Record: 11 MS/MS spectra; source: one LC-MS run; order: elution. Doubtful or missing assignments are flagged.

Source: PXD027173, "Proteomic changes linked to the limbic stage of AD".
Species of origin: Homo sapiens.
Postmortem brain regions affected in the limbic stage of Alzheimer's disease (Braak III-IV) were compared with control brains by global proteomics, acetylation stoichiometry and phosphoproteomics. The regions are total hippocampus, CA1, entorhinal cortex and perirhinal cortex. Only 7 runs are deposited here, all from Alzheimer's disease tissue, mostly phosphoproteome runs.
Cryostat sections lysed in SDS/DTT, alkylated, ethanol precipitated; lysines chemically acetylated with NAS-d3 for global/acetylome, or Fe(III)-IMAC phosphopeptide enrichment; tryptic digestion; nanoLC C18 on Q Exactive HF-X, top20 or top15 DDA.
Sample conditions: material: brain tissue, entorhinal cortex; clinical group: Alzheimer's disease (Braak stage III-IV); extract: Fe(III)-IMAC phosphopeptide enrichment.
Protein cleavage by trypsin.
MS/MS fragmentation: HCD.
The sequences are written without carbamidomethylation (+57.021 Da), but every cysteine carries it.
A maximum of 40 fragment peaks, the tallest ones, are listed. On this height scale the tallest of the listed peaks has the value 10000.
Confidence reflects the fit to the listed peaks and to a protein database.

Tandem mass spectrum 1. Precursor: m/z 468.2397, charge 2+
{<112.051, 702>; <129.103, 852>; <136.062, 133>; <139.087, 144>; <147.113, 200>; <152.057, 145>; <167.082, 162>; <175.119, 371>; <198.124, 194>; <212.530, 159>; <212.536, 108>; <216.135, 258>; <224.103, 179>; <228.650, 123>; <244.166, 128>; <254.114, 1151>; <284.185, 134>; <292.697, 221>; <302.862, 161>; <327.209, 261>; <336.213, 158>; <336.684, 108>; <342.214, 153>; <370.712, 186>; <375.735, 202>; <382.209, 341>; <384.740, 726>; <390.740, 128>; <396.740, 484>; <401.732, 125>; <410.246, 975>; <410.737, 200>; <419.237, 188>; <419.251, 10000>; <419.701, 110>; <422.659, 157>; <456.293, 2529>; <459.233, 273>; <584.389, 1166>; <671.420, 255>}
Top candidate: S(ph)PSKPLAR [very strong]
Modified residues: phosphorylation on S1 | Precursor mass error: +1.2 ppm | Protein match: Tyrosine-protein phosphatase non-receptor type 4 (PTPN4, P29074) | Residues: 358-365 | Protein's organism: Homo sapiens
Ions assigned: 167.082 is b2-H3PO4+ | 175.119 is y1+ | 198.124 is internal SK-H2O | 216.135 is internal SK | 228.650 is y4++ | 254.114 is b3-H3PO4+ | 284.185 is y5-NH3++ | 292.697 is y5++ | 327.209 is y6-H2O++ | 336.213 is y6++ | 342.214 is y3-NH3+ | 375.735 is y7-H2O++ | 382.209 is b4-H3PO4+ | 384.740 is y7++ | 419.251 is p-H3PO4++ | 456.293 is y4+ | 459.233 is p-H2O++ | 584.389 is y5+ | 671.420 is y6+

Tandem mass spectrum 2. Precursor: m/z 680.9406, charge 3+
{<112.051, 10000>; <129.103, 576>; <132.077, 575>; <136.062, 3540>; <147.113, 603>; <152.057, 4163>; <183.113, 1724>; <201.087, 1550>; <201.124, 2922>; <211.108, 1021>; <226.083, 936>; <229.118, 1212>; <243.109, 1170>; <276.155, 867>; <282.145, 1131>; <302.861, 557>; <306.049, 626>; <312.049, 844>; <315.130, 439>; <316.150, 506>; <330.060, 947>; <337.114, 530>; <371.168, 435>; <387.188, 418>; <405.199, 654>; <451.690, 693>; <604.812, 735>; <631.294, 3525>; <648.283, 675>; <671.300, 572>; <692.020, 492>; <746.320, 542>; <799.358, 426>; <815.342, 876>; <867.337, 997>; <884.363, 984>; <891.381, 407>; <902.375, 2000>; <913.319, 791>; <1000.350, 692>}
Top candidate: EVAENQQNQSS(ph)DPEEEK [strong]
Modified residues: phosphorylation on S11 | Precursor mass error: +2.1 ppm | Protein match: Band 4.1-like protein 2 (EPB41L2, O43491) | Residues: 29-45 | Protein's organism: Homo sapiens
Ions assigned: 129.103 is y1-H2O+ | 147.113 is y1+ | 201.124 is a2+ | 211.108 is b2-H2O+ | 229.118 is b2+ | 276.155 is y2+ | 282.145 is b3-H2O+ | 315.130 is internal AEN | 316.150 is y5++ | 371.168 is internal NQQ | 387.188 is y3-H2O+ | 405.199 is y3+ | 451.690 is y8-H3PO4++ | 631.294 is y5+ | 648.283 is p-H3PO4+++ | 671.300 is b6+ | 746.320 is y6+ | 799.358 is b7+ | 815.342 is y7-H3PO4+ | 902.375 is y8-H3PO4+ | 913.319 is y7+ | 1000.350 is y8+

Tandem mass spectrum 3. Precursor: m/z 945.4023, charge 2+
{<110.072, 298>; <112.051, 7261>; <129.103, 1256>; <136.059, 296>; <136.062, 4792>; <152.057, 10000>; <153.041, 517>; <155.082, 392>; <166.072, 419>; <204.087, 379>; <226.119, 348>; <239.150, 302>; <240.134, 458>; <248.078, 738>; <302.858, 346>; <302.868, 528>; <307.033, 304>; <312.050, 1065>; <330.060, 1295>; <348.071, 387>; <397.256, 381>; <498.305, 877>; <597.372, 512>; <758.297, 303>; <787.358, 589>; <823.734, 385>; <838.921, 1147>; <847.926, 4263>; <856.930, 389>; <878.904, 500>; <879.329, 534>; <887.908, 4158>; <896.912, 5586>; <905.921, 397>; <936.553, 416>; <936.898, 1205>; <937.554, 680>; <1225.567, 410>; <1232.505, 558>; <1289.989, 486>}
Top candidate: S(ph)DDSKSSS(ph)PELVTHLK [very weak] or S(ph)DDSKS(ph)SSPELVTHLK [very weak] or S(ph)DDSKSS(ph)SPELVTHLK [very weak] or S(ph)DDS(ph)KSSSPELVTHLK [very weak]
The peaks do not settle the modification site.
Protein match: Rho GTPase-activating protein 1 (ARHGAP1, Q07960) | Residues: 44-59 | Protein's organism: Homo sapiens
Ions assigned under the best match: 110.072 is H immonium | 129.103 is y1-H2O+ | 397.256 is y3+ | 498.305 is y4+ | 597.372 is y5+ | 936.553 is y8+ | 936.898 is p-NH3++

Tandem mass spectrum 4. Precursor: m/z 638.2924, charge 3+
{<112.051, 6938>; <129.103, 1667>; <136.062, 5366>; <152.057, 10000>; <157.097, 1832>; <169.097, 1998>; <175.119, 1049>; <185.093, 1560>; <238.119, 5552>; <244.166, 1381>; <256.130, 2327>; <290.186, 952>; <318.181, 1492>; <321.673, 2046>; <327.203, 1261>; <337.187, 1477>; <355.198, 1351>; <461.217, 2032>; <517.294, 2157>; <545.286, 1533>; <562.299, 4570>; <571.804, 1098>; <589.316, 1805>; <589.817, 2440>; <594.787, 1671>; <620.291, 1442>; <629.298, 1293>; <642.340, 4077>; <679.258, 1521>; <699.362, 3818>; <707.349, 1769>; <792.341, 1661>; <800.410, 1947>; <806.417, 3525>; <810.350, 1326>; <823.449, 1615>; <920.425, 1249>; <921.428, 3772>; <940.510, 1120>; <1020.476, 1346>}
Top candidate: RAS(ph)QSSLESSTGPPCIR [weak] or RASQS(ph)SLESSTGPPCIR [very weak]
The peaks do not settle the modification site.
Protein match: Regulating synaptic membrane exocytosis protein 1 (RIMS1, Q86UR5) | Residues: 1675-1691 | Protein's organism: Homo sapiens
Ions assigned under the best match: 175.119 is y1+ | 321.673 is y5++ | 545.286 is y4+ | 642.340 is y5+ | 679.258 is b6-H2O+ | 699.362 is y6+ | 792.341 is b7-H2O+ | 800.410 is y7+ | 810.350 is b7+

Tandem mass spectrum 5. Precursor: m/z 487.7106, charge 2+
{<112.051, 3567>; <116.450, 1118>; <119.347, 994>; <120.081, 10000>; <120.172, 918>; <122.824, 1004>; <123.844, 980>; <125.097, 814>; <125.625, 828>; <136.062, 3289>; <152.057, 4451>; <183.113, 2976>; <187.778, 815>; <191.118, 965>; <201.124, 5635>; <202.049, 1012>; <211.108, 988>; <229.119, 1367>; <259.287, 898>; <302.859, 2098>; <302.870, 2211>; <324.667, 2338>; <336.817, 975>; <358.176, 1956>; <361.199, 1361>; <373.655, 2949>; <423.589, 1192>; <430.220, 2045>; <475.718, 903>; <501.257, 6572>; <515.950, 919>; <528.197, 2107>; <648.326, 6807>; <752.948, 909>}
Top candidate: EVFAS(ph)WR [very strong]
Modified residues: phosphorylation on S5 | Precursor mass error: +0.8 ppm
Ions assigned: 120.081 is F immonium | 201.124 is a2+ | 211.108 is b2-H2O+ | 229.119 is b2+ | 324.667 is y5-H3PO4++ | 358.176 is b3-H2O+ | 361.199 is y2+ | 373.655 is y5++ | 430.220 is y3-H3PO4+ | 501.257 is y4-H3PO4+ | 528.197 is y3+ | 648.326 is y5-H3PO4+

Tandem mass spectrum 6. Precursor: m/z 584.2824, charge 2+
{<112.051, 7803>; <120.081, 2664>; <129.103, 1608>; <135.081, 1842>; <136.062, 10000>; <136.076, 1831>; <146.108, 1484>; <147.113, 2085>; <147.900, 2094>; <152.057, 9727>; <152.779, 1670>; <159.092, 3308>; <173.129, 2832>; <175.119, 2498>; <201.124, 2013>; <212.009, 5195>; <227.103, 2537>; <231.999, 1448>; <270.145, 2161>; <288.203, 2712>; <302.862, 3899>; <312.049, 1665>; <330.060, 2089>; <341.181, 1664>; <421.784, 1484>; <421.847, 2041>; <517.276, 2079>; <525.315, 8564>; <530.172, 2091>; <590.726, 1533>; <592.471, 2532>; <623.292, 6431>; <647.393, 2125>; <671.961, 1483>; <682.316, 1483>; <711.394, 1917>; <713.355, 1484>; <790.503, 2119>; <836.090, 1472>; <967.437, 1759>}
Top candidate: LSSAWPGT(ph)LR [very strong]
Modified residues: phosphorylation on T8 | Precursor mass error: +1.5 ppm | Protein match: Heat shock protein beta-8 (HSPB8, Q9UJY1) | Residues: 56-65 | Protein's organism: Homo sapiens
Ions assigned: 159.092 is W immonium | 173.129 is a2+ | 175.119 is y1+ | 201.124 is b2+ | 270.145 is b3-H2O+ | 288.203 is y2+ | 341.181 is b4-H2O+ | 525.315 is y5-H3PO4+ | 623.292 is y5+ | 711.394 is y6-H3PO4+ | 967.437 is y8+

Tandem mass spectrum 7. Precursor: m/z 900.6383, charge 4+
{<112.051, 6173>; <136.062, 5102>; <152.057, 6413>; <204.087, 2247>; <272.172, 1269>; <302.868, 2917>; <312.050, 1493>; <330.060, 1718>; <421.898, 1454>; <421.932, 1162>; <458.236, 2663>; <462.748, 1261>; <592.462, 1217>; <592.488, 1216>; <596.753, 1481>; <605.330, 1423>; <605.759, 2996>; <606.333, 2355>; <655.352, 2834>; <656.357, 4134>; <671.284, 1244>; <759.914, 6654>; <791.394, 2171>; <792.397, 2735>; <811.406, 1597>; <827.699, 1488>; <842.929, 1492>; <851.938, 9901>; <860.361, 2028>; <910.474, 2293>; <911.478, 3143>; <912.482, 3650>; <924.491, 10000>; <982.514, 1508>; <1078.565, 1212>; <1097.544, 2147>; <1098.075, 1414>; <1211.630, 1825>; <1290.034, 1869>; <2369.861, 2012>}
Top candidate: SAGRPDAVGLPGPGGSEDTASDVSEPSGS(ph)AVSS(ph)PGER [very weak] or SAGRPDAVGLPGPGGSEDTASDVSEPSGSAVS(ph)S(ph)PGER [very weak] or SAGRPDAVGLPGPGGSEDTASDVSEPS(ph)GSAVSS(ph)PGER [very weak] or SAGRPDAVGLPGPGGSEDTASDVS(ph)EPSGSAVSS(ph)PGER [very weak]
The peaks do not settle the modification site.
Ions assigned under the best match: 458.236 is y4+ | 462.748 is b10++ | 596.753 is y12-H3PO4++ | 811.406 is b9+ | 924.491 is b10+ | 1078.565 is b12+

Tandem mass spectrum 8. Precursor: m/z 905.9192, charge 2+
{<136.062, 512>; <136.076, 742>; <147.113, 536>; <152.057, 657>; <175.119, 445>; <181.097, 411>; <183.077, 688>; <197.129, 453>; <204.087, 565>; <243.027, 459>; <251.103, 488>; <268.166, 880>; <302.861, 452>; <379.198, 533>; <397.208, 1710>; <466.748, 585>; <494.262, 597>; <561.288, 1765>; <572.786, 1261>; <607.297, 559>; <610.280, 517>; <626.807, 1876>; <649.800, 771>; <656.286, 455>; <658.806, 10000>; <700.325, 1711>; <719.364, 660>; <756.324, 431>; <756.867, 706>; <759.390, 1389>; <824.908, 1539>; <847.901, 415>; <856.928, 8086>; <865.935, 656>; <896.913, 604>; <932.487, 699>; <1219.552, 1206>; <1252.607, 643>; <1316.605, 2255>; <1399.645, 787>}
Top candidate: LALSDS(ph)PDGRPGGFWR [strong]
Modified residues: phosphorylation on S6 | Precursor mass error: +2.2 ppm | Protein match: Voltage-gated potassium channel KCNC1 (KCNC1, P48547) | Residues: 155-170 | Protein's organism: Homo sapiens
Ions assigned: 175.119 is y1+ | 466.748 is y8++ | 572.786 is y10++ | 607.297 is y11-H3PO4++ | 656.286 is y11++ | 719.364 is y6+ | 856.928 is p-H3PO4++ | 896.913 is p-H2O++ | 932.487 is y8+

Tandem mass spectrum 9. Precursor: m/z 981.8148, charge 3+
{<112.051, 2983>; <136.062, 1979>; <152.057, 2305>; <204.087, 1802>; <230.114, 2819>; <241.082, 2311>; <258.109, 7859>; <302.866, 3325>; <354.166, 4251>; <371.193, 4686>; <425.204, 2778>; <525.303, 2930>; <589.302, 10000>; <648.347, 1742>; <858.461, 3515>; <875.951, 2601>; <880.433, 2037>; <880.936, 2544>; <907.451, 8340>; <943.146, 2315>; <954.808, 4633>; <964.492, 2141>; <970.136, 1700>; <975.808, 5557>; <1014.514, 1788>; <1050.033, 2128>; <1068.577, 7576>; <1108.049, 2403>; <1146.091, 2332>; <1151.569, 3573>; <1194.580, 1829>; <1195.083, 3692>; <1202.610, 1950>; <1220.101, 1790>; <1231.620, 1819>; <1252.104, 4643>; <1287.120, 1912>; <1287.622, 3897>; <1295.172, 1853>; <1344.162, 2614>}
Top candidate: QELANSSDATLPDRPLS(ph)PPLTAPPTM(ox)K [strong]
Modified residues: phosphorylation on S17 and oxidation on M26 | Precursor mass error: +4.4 ppm | Protein match: Rap1 GTPase-activating protein 2 (RAP1GAP2, Q684P5) | Residues: 29-55 | Protein's organism: Homo sapiens
Ions assigned: 230.114 is a2+ | 241.082 is b2-NH3+ | 258.109 is b2+ | 354.166 is b3-NH3+ | 371.193 is b3+ | 425.204 is b4-NH3+ | 525.303 is y5-CH4SO+ | 589.302 is y5+ | 858.461 is y16-H3PO4++ | 907.451 is y16++ | 975.808 is p-H2O+++ | 1014.514 is y18++ | 1050.033 is y19++ | 1068.577 is y10+ | 1194.580 is y22++ | 1195.083 is y22++ M+1 | 1202.610 is y23-H3PO4++ | 1287.120 is y24++ | 1287.622 is y24++ M+1

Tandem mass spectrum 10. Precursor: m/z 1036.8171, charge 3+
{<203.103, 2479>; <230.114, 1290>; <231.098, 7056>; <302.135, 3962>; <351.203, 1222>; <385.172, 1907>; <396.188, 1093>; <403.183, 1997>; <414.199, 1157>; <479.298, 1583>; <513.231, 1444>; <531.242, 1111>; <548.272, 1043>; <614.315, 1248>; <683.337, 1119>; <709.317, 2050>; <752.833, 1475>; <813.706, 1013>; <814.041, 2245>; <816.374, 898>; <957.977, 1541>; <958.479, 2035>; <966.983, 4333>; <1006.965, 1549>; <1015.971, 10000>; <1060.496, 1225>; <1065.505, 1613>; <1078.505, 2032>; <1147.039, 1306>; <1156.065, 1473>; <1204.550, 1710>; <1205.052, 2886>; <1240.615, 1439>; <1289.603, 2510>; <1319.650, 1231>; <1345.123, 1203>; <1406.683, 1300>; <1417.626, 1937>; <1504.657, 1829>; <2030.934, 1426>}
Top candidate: TEATQGLDYVPSAGTISPTSS(ph)LEEDKGFK [weak] or TEATQGLDYVPSAGTISPTS(ph)SLEEDKGFK [very weak] or TEATQGLDYVPSAGTISPT(ph)SSLEEDKGFK [very weak]
The peaks do not settle the modification site.
Protein match: Microtubule-associated protein 1A (MAP1A, P78559) | Residues: 880-908 | Protein's organism: Homo sapiens
Ions assigned under the best match: 203.103 is a2+ | 230.114 is internal TQ | 231.098 is b2+ | 302.135 is b3+ | 351.203 is y3+ | 385.172 is b4-H2O+ | 403.183 is b4+ | 414.199 is internal QGLD | 479.298 is y4+ | 513.231 is b5-H2O+ | 531.242 is b5+ | 683.337 is b7-H2O+ | 709.317 is y12++ | 752.833 is y13++ | 816.374 is b8+ | 966.983 is y19-H3PO4++ | 1006.965 is y19-H2O++ | 1015.971 is y19++ | 1060.496 is b10-H2O+ | 1065.505 is y20++ | 1078.505 is b10+ | 1147.039 is y21++ | 1204.550 is y22++ | 1205.052 is y22++ M+1 | 1240.615 is y24-H3PO4++ | 1289.603 is y24++ | 1319.650 is y12-H3PO4+ | 1345.123 is y25-NH3++ | 1406.683 is y13-H3PO4+ | 1417.626 is y12+ | 1504.657 is y13+ | 2030.934 is y19+

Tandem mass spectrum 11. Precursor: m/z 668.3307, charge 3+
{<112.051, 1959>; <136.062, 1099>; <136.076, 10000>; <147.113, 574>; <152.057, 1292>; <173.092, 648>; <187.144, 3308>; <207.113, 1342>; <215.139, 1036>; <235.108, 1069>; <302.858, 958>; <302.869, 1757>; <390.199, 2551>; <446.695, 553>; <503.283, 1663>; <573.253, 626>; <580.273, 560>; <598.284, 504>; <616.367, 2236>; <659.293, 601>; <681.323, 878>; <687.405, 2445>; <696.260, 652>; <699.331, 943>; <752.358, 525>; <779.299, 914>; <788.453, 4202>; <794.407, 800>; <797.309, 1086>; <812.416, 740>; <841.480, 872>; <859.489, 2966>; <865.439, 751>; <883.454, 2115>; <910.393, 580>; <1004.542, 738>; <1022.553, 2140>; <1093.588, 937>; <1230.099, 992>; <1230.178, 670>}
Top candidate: TIS(ph)AQDTLAYATALLNEK [strong]
Modified residues: phosphorylation on S3 | Precursor mass error: +2.1 ppm | Protein match: Ubiquitin carboxyl-terminal hydrolase 24 (USP24, Q9UPU5) | Residues: 2559-2576 | Protein's organism: Homo sapiens
Ions assigned: 136.076 is Y immonium | 147.113 is y1+ | 173.092 is internal AT | 187.144 is a2+ | 207.113 is internal AY-CO | 215.139 is b2+ | 235.108 is internal AY | 390.199 is y3+ | 503.283 is y4+ | 598.284 is b6-H3PO4+ | 616.367 is y5+ | 687.405 is y6+ | 696.260 is b6+ | 699.331 is b7-H3PO4+ | 779.299 is b7-H2O+ | 788.453 is y7+ | 797.309 is b7+ | 812.416 is b8-H3PO4+ | 841.480 is y8-H2O+ | 859.489 is y8+ | 883.454 is b9-H3PO4+ | 910.393 is b8+ | 1004.542 is y9-H2O+ | 1022.553 is y9+ | 1093.588 is y10+